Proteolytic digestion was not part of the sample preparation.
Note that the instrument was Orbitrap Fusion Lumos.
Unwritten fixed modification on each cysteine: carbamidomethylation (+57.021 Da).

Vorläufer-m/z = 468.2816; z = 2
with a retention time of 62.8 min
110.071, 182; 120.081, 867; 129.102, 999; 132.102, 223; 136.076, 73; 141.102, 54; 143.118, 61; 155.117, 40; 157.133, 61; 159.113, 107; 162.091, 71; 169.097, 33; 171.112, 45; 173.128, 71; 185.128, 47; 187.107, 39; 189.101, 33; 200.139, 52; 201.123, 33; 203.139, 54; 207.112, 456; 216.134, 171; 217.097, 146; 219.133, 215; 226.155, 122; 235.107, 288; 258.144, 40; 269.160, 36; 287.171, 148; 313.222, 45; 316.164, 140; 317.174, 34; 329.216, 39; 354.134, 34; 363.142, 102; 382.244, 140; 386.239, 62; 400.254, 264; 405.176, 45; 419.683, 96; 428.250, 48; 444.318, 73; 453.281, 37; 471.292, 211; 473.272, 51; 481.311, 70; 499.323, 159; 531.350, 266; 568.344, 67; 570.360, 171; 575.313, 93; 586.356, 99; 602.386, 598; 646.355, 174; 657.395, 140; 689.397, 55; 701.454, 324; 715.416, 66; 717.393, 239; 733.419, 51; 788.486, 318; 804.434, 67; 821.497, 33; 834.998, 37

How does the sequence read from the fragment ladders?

With m/z 468.2816 and charge 2+, the precursor has a neutral mass of 934.549 Da.

y ions: C-terminus first, starting mass water plus a proton (19.018):
y1 132.102: +113.084 = L/I
y2 203.139: +71.037 = A
y4 444.318: +241.179 = possibly K + L/I (order not shown)
y5 531.350: +87.032 = S
y6 602.386: +71.036 = A
y7 701.454: +99.068 = V
y8 788.486: +87.032 = S
Subtracting the last y ion from MH+: 147.07 = F

b series (read from the N-terminus; start 1.007, a proton):
b2 235.107: +234.100 = possibly A + Y, or F + S, or H + P (order not shown)
b? 733.419: +498.312 = a gap, left open
Taking water and the last b ion from MH+ leaves 184.13 = possibly A + L/I (order not shown)

Reading, N- to C-terminus: FSVAS[gap 241.179]AL (unresolved stretches are given as masses). Leu and Ile weigh the same, so both are written L.

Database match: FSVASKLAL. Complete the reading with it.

241.179: KL, 241.179 by calculation
Its calculated mass is 934.549 Da, and the precursor gives 934.549.

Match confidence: 0.99
Marked peaks: F immonium (120.081), y1 (132.102), internal-VA-28 (143.118), internal-SV-28 (159.113), internal-SV-18 (169.097), internal-VA (171.112), y2-18 (185.128), internal-SV (187.107), y2 (203.139), a2 (207.112), internal-SK (216.134), b2-18 (217.097), b2 (235.107), internal-SVA (258.144), internal-ASK-18 (269.160), internal-ASK (287.171), internal-KLA (313.222), b3-18 (316.164), internal-SKL (329.216), internal-VASK (386.239), internal-ASKL (400.254), y4 (444.318), y5 (531.350), y6 (602.386), y7 (701.454), b7-18 (715.416), b7 (733.419), y8 (788.486)